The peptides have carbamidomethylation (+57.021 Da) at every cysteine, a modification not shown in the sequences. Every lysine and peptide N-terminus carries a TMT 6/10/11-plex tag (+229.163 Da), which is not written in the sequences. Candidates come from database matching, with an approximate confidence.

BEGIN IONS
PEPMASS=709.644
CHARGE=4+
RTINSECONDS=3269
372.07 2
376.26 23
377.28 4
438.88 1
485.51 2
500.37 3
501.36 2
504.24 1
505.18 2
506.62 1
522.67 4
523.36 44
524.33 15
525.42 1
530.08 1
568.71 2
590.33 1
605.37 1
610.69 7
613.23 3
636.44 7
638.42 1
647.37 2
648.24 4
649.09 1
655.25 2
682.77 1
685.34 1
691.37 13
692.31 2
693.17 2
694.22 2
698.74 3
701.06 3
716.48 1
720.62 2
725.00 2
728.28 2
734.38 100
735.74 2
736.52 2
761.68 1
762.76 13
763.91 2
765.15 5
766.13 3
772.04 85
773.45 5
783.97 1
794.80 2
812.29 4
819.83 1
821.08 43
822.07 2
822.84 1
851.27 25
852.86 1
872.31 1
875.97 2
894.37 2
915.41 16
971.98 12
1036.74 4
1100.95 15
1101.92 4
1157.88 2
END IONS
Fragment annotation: 376.26 = y1 +K; 523.36 = y2 +F; 636.44 = y3 +L; 613.23 = b9++; 851.27 = b14++; 915.41 = b15++ +Q; 971.98 = b16++ +I; 1100.95 = b18++ +EE; 734.38 = b18+++; 772.04 = b19+++ +L; 821.08 = b20+++ +F; 691.37 = b17+++ or b4-NH3; 377.28 = y1 isotope; 524.33 = y2 isotope
Likeliest peptide: EHLVDMGITHGPAIQIEELFK
Est. probability: 0.99
Modifications: only the fixed ones; Intensity explained: 76%; Bonds covered: 7 of 20; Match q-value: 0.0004; From protein: Sterile alpha motif domain-containing protein 9 (SAMD9, Q5K651); Location: 52-72; Protein's organism: Homo sapiens; Observed mass: 2834.547 Da

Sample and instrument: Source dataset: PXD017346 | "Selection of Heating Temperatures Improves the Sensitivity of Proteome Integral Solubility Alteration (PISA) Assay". The sample originates from Homo sapiens. Lysates reduced (TCEP), alkylated (iodoacetamide), SP3 on-bead Lys-C/trypsin digestion, TMT labelling, pooling, high-pH reversed-phase fractionation into 24 fractions; LC-MS/MS with FAIMS on Orbitrap Fusion. Conditions of this sample: material: cell line lysate. The peptides come from proteins digested with trypsin. The mass spectrometer used was Orbitrap Fusion, with CID as the fragmentation method. Expect fragment mass errors of up to 0.5 m/z.